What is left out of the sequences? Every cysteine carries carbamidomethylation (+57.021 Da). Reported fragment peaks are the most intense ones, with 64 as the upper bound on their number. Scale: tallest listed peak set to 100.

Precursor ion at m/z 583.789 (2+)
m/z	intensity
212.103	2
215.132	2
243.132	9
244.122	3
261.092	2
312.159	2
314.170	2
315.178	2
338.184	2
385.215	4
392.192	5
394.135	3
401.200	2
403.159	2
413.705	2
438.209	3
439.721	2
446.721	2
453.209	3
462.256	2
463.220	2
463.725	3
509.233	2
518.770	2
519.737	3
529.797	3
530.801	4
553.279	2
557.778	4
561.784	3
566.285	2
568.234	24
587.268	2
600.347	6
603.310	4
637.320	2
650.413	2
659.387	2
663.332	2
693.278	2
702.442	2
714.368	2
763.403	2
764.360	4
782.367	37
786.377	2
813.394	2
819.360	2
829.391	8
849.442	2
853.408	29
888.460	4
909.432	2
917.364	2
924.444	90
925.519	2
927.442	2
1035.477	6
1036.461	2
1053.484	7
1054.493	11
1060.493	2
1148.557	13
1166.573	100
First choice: LEAAK(+86.04)DDYR
Estimated confidence: highly likely, 90%
Modified residues: hydroxyisobutyrylation on K5; Chemical formula: C50H79N13O19; Intensity explained: 72%; Bond coverage: 7 of 8; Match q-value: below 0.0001; Observed mass: 1165.563 Da; Order not shown by the fragments: Y8-R9
Fragment matches:
y2 +YR 338.184
y3 +D 453.209
y4 +D 568.234
y5 +K(+86.04) 782.367
y6 +A 853.408
y7 +A 924.444
y8 +E 1053.484
b2 +LE 243.132
b3 +A 314.170
b4 +A 385.215
b6 +K(+86.04)D 714.368
b7 +D 829.391
y5-H2O 764.360
y8-H2O 1035.477
y8-NH3 1036.461
precursor 1166.573
AK(+86.04)D internal 401.200

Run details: Sample: Mus musculus. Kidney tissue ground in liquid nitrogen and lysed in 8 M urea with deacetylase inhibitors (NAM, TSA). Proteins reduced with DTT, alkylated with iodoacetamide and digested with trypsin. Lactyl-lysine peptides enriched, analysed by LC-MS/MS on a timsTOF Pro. Sample details: material: kidney. Digestion: trypsin. The spectra were recorded on timsTOF Pro. Peaks come from MaxQuant's processed lists, in which most multiply charged fragments are given as 1+.